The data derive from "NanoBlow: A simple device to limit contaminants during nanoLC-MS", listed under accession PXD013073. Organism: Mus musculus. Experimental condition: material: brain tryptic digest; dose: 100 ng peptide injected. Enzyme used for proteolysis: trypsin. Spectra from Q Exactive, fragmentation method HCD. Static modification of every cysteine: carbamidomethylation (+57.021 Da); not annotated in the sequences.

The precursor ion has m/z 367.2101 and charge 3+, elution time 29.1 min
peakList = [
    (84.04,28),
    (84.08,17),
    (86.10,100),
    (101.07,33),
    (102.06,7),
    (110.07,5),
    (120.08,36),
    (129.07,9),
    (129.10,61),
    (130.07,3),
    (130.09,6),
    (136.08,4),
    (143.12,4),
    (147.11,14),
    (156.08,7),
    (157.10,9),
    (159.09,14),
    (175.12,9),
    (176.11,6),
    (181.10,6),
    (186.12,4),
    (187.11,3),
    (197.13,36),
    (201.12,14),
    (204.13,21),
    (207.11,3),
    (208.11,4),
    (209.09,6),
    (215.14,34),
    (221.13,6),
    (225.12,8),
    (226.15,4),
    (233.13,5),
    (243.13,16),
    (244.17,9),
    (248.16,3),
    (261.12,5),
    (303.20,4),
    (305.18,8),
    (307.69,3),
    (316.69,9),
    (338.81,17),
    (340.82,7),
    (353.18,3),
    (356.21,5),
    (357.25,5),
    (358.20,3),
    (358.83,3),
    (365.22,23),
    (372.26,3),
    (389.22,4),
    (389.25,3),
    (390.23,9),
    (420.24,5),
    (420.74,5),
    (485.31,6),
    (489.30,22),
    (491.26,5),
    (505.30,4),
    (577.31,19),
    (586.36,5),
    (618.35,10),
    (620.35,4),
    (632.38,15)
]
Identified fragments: y1 +K 147.11, y2 +P 244.17, y3 +K 372.26, y5 +PY 632.38, y5^2+ 316.69, y6^2+ +P 365.22, b2 +EI 243.13, y1-H2O 129.10, y1-NH3 130.09, y2-H2O 226.15, y7-NH3^2+ 420.74, b2-H2O 225.12, b3-H2O 353.18, a1 102.06, a2 215.14, internal PYK 389.22, imm. E-H2O 84.04, imm. K-NH3 84.08, imm. L/I 86.10, imm. Q 101.07, imm. Y 136.08
Plausible peptides:
* EIQPPYKPK, probability 0.99
Mods: none | Molecular formula: C52H82N12O14 | Theoretical neutral mass: 1098.6073 Da | Error: +1.0 ppm | Explained intensity: 53% | Bonds covered: 6 of 8